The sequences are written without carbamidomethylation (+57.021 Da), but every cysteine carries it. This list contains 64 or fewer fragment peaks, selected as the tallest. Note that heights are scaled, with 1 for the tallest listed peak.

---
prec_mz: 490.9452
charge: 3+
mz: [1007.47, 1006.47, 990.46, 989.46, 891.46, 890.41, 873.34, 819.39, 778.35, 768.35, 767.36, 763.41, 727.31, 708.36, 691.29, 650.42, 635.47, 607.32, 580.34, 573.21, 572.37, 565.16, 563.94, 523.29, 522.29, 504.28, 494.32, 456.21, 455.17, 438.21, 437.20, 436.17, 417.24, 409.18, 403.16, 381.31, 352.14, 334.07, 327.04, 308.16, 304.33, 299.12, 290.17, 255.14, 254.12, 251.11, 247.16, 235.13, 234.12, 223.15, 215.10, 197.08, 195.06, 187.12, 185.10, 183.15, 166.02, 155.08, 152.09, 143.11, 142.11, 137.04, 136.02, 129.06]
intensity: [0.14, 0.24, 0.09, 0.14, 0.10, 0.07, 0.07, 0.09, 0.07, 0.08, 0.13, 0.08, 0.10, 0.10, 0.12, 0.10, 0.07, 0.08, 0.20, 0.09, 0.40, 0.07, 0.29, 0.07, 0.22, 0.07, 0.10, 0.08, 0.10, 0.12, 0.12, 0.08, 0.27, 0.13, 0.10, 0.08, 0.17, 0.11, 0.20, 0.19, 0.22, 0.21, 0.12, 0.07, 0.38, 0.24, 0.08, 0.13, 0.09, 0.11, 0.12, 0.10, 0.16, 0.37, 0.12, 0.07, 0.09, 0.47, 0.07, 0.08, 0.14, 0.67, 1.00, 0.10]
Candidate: LTLHGLQQYYVK[Label:13C(6)15N(2)] - firm, 99%
Modified residues: a heavy SILAC label on K12
Elemental formula: C63[13C]6H107N15[15N]2O18
Calculated monoisotopic mass: 1469.8122 Da
Intensity explained: 48%
Measured neutral mass: 1469.814 Da
Order taken from the database: L1-T2
Interpreted peaks:
136.02,immonium Y
155.08,y1
187.12,a2
197.08,b2-H2O
215.10,b2
254.12,y2
417.24,y3
437.20,b8-H2O 2+ or a4
494.32,a5
522.29,b5
523.29,b5 isotope
572.37,y9 2+
580.34,y4
635.47,b6
691.29,y5-NH3
708.36,y5
763.41,b7
819.39,y6-NH3
891.46,b8
989.46,y8-NH3
990.46,y8-NH3 isotope
1006.47,y8
1007.47,y8 isotope

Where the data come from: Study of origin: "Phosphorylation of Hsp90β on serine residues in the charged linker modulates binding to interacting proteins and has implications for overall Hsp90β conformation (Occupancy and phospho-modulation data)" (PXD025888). Species of origin: Homo sapiens. Note that the instrument was Orbitrap Fusion. The fragment scans are low resolution (about ±0.5 m/z).